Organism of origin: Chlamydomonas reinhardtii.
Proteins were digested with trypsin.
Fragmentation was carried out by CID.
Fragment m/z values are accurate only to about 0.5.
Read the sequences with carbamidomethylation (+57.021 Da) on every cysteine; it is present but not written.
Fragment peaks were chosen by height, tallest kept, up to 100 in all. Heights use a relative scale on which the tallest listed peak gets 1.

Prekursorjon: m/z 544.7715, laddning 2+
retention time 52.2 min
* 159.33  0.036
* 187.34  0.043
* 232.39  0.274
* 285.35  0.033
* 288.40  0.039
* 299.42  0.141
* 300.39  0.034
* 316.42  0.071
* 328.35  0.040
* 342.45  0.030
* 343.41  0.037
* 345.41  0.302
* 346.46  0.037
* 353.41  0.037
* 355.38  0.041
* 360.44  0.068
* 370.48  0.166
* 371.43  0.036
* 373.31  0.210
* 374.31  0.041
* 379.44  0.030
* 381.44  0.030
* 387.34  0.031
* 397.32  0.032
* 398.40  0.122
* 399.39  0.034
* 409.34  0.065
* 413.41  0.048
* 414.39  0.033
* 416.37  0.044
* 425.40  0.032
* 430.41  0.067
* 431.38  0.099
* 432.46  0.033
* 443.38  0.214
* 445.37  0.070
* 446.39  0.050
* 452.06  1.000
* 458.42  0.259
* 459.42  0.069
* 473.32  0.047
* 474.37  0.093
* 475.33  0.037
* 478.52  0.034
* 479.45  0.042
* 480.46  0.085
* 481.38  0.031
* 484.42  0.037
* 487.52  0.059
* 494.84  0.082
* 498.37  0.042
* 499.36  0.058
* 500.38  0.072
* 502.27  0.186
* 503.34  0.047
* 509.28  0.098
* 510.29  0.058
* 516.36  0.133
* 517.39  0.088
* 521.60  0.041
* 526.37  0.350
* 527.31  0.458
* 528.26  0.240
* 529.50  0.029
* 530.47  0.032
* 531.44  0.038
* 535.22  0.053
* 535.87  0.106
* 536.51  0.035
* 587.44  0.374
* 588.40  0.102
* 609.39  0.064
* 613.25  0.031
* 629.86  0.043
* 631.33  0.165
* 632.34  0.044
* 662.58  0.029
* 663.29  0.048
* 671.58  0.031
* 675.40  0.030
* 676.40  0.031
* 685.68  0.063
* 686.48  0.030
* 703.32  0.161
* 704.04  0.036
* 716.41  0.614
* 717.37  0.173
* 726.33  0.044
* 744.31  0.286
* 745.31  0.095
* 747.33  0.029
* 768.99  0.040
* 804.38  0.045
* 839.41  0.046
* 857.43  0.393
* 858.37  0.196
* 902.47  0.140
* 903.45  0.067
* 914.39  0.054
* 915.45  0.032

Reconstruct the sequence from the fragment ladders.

Precursor: m/z 544.7715; charge: 2+; neutral mass: 1087.528 Da.

y ions in order from the C-terminus, measured from water plus a proton (19.018):
y2 232.39: +213.37 = a gap that could be G + R, or N + V
y3 345.41: +113.02 = L/I
y4 458.42: +113.01 = L/I
y5 587.44: +129.02 = E
y6 716.41: +128.97 = E
y7 902.47: +186.06 = W
Beyond the last y ion, up to the whole peptide (MH+): 186.07 = a gap that could be W, or A + D, or E + G, or S + V

b ladder as read from the N-terminus, with a proton (1.007) as the base:
b? 373.31: +372.30 = a gap consistent with W + W
b? 502.27: +128.96 = E
b? 631.33: +129.06 = E
b? 744.31: +112.98 = L/I
b? 857.43: +113.12 = L/I
b? 914.39: +56.96 = G
From the last b ion to the whole peptide (MH+, less water): 156.14 = R

What the steps support is [186.07]WEELLGR; they leave the rest open. Leu and Ile weigh the same, so both are written L.

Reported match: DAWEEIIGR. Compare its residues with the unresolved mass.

DA weighs 186.064, for the gap of 186.07.
Calculated mass 1087.530 Da; observed 1087.528 Da.

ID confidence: very strong
Interpreted peaks:
- y2+, 232.39
- y3+, 345.41
- b3+, 373.31
- b3+ iso1, 374.31
- y7++, 452.06
- y4+, 458.42
- y4+ iso1, 459.42
- b4+, 502.27
- b4+ iso1, 503.34
- parent-H2O++, 535.87
- y5+, 587.44
- y5+ iso1, 588.40
- b5-H2O+, 613.25
- b5+, 631.33
- b5+ iso1, 632.34
- y6+, 716.41
- y6+ iso1, 717.37
- b6-H2O+, 726.33
- b6+, 744.31
- b6+ iso1, 745.31
- b7-H2O+, 839.41
- b7+, 857.43
- b7+ iso1, 858.37
- y7+, 902.47
- y7+ iso1, 903.45
- b8+, 914.39
- b8+ iso1, 915.45